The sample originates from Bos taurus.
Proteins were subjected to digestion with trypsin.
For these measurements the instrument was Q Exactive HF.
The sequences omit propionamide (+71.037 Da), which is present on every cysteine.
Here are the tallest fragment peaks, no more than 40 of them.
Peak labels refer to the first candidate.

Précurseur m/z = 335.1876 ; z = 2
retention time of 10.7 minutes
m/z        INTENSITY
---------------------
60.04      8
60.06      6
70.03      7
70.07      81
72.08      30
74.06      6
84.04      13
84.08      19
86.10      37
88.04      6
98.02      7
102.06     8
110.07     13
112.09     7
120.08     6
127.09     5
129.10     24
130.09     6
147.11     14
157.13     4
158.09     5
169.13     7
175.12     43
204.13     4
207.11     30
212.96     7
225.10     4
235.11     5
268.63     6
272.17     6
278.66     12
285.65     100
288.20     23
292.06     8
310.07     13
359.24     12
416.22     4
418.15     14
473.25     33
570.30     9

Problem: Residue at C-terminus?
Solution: Arginine, i.e. R.

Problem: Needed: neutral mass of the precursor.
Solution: 668.361 Da, obtained as 2 × (m/z − 1.00728).

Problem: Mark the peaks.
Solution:
175.12 → y1
272.17 → y2
416.22 → y4
473.25 → y5
570.30 → y6
285.65 → y6²⁺
158.09 → y1-NH3
169.13 → a2
60.04 → Imm-S
70.07 → Imm-P
72.08 → Imm-V
112.09 → Imm-R-NH3

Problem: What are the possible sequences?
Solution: VPGGSPR
Probability: 0.95